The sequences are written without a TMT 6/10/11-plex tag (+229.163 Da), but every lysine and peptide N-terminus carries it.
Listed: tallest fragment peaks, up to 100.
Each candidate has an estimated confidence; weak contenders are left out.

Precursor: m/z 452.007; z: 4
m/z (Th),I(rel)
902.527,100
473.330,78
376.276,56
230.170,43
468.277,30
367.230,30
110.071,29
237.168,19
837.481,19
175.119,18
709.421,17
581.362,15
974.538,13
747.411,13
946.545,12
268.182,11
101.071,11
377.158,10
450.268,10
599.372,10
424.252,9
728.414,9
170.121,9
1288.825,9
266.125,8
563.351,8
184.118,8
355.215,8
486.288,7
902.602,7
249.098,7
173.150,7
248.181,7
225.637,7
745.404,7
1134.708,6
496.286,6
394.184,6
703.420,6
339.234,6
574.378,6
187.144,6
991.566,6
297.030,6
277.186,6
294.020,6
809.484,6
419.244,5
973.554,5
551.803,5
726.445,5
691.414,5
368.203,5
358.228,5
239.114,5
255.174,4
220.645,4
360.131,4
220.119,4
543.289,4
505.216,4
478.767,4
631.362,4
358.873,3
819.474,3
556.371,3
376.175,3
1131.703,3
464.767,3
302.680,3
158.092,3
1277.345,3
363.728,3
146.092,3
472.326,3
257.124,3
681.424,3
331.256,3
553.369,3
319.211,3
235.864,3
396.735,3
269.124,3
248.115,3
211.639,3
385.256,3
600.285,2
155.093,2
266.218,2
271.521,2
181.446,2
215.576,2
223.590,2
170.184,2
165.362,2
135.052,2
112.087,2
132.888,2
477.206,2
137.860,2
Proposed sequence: HTLQQHQETPK (confidence 99%)
Mods: only the fixed ones
Formula: C73[13C]8H131N21[15N]2O23
Bonds covered: 10 of 10
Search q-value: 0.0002
Organism: Canis lupus
Precursor neutral mass: 1803.999 Da
Order taken from the database: none
Assigned peaks:
mz,ion
473.330,y2
376.276,y1
230.170,cleaved tag
468.277,b2
367.230,b1
110.071,immonium H
237.168,y2^2
837.481,b5
709.421,b4
581.362,b3
974.538,b6
946.545,a6
101.071,immonium Q
450.268,b2-H2O
266.125,int QH
563.351,b3-H2O
184.118,b1^2
355.215,b4^2
225.637,b2-H2O^2
394.184,int QQH
703.420,y4
339.234,a1
574.378,y3
809.484,a5
419.244,b5^2
551.803,b7^2
691.414,b4-H2O
368.203,b7^3
543.289,b7-NH3^2
478.767,b6-H2O^2
819.474,b5-H2O
556.371,y3-H2O
257.124,int QQ
681.424,a4
553.369,a3

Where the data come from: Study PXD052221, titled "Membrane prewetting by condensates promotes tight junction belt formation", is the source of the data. The sample under study is from Canis lupus familiaris. Recorded for this sample: strain: MDCK-II. The peptides result from digestion with trypsin. Acquired on Orbitrap Fusion Lumos.